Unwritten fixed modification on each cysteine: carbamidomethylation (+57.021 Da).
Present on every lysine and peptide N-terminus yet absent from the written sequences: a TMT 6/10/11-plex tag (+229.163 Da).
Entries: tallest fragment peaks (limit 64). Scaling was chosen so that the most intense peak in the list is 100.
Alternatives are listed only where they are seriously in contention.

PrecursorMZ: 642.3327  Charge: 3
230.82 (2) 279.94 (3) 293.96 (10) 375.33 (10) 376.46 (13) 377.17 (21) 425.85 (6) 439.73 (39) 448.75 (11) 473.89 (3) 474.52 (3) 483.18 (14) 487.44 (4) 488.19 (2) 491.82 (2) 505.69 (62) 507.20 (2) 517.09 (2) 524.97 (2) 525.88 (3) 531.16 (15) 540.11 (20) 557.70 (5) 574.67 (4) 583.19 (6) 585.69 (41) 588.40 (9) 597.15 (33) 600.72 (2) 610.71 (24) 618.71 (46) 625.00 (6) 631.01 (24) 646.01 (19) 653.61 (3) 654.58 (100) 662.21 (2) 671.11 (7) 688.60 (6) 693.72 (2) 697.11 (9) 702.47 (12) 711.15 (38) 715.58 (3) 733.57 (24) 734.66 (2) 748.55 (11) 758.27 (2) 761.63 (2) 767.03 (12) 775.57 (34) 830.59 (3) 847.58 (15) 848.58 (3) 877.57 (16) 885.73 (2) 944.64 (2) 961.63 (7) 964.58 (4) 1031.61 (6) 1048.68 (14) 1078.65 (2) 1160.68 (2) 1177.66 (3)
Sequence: AFHYESNNDLEK
Conf.: 99%
Precursor error: +1.6 ppm
Explained intensity: 54%
Bond coverage: 9 of 11
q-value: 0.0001
Protein: Rho GTPase-activating protein 45 (ARHGAP45, Q92619)
Precursor neutral mass: 1923.976 Da
Residues the ladder does not order: A1-H3
Ion assignments: 376.46 -> y1 | 618.71 -> y3 | 733.57 -> y4 | 847.58 -> y5 | 961.63 -> y6 | 1048.68 -> y7 | 524.97 -> y7(2+) | 1177.66 -> y8 | 671.11 -> y9(2+) | 748.55 -> b4 | 877.57 -> b5 | 964.58 -> b6 | 483.18 -> b6(2+) | 1078.65 -> b7 | 540.11 -> b7(2+) | 597.15 -> b8(2+) | 654.58 -> b9(2+) | 711.15 -> b10(2+) | 775.57 -> b11(2+) | 487.44 -> y2-H2O | 715.58 -> y4-H2O | 830.59 -> y5-NH3 | 944.64 -> y6-NH3 | 1160.68 -> y8-NH3 | 473.89 -> b6-H2O(2+) | 531.16 -> b7-H2O(2+) | 734.66 -> y4 13C | 848.58 -> y5 13C

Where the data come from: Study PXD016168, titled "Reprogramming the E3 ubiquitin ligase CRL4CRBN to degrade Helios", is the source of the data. Taxonomy: Homo sapiens. Sample details: run type: fraction series; strain: Jurkat; material: cells; health: T-cell acute lymphoblastic leukemia cell line; time: 4 hours; tmt channels: vehicle (DMSO) x3, ALV1 1 µM, ALV2 1 µM; fraction: 19. Digestion: trypsin. The instrument was Orbitrap Fusion Lumos, and the fragmentation method was CID. Fragment m/z values are accurate only to about 0.5.